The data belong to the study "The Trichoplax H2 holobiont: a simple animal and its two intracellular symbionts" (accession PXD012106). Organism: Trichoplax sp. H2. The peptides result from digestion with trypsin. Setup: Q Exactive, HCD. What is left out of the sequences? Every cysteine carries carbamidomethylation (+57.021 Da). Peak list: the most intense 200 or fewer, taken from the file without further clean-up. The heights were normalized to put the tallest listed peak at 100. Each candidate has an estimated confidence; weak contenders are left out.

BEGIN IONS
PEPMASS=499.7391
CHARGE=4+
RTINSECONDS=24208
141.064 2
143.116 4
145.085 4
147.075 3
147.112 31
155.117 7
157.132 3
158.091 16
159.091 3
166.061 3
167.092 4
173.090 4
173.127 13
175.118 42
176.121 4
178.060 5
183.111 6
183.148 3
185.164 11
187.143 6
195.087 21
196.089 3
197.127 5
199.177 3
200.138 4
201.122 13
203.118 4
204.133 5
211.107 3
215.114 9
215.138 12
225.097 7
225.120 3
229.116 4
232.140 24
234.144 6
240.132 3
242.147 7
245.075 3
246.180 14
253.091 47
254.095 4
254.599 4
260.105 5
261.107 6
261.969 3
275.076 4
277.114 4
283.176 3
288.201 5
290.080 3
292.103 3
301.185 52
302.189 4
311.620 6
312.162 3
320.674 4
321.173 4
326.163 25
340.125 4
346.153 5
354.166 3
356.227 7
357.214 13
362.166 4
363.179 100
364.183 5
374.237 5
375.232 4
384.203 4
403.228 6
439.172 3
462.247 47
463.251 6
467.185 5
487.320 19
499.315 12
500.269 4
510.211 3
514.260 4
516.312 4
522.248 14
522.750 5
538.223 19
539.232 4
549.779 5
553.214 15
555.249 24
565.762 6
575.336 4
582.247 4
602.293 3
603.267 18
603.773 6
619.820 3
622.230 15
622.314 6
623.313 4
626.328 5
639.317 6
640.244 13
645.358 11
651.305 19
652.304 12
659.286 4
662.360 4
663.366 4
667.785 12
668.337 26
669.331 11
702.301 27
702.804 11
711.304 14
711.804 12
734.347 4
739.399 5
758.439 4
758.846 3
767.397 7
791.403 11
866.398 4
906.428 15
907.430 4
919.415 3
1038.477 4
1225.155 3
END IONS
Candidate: HDWNSLLSHDESLVMGR [secure]
Modifications: none | Elemental formula: C85H130N26O28S | Precursor error: +0.2 ppm | Matched intensity: 49% | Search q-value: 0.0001 | Protein: FAD/NAD(P)-binding domain-containing protein (TRIADDRAFT_64282, B3S8E6) | Protein positions: 73-89 | Order not shown by the fragments: H1-D2
Peak identities:
158.09 y1-NH3
159.09 immonium W
173.13 int. SL-CO
175.12 y1
176.12 y1 M+1
183.11 int. SL-H2O
201.12 int. SL
215.11 y2-NH3
225.10 a2
232.14 y2
245.08 int. DE
253.09 b2
254.10 b2 M+1
277.11 b4^2+
311.62 b5-H2O^2+
340.13 int. SHD
346.15 y3-NH3
363.18 y3
364.18 y3 M+1
439.17 b3
462.25 y4
463.25 y4 M+1
522.25 y9^2+
522.75 y9^2+ M+1
553.21 b4
565.76 y10^2+
575.34 y5
603.27 b10^2+
603.77 b10^2+ M+1
622.23 b5-H2O
622.31 y11^2+
640.24 b5
662.36 y6
663.37 y6 M+1
667.79 b11^2+
702.30 b12-H2O^2+
702.80 b12-H2O^2+ M+1
711.30 b12^2+
711.80 b12^2+ M+1
758.85 b13-H2O^2+
791.40 y7
906.43 y8
907.43 y8 M+1